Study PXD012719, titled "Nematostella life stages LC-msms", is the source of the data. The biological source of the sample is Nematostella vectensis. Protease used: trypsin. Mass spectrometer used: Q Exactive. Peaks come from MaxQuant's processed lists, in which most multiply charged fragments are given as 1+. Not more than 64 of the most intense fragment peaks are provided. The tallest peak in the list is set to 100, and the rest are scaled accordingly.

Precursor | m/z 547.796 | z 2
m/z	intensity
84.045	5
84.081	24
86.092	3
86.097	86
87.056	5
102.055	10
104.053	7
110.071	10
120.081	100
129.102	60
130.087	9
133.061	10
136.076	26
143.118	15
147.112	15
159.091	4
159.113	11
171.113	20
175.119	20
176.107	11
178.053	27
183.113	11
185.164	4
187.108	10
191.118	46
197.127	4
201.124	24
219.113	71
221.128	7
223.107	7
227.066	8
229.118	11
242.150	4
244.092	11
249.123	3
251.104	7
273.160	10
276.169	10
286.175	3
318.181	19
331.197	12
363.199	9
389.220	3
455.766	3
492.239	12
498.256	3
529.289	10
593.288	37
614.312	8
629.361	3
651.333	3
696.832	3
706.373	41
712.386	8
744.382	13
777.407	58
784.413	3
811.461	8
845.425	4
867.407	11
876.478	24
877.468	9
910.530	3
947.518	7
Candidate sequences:
  FAVALTESTR | 99%
Chemical formula: C48H79N13O16
Calculated mass: 1093.5768 Da
Intensity explained: 57%
Backbone bonds with an ion: 9 of 9
Protein match: Orn/DAP/Arg decarboxylase 2 N-terminal domain-containing protein (NEMVEDRAFT_v1g237274, A7SHW6)
Protein positions: 177-186
Taxon: Nematostella vectensis
Observed mass: 1093.577 Da
Residues whose order the peaks leave open: none
Peak annotations: 175.119 [y1] | 276.169 [y2] | 363.199 [y3] | 492.239 [y4] | 593.288 [y5] | 706.373 [y6] | 777.407 [y7] | 876.478 [y8] | 947.518 [y9] | 219.113 [b2] | 318.181 [b3] | 389.220 [b4] | 191.118 [a2] | 143.118 [int. AV-28] | 171.113 [int. AV] | 242.150 [int. AVA] | 286.175 [int. ALT] | 84.045 [immonium E-18] | 86.097 [immonium L/I] | 102.055 [immonium E] | 120.081 [immonium F]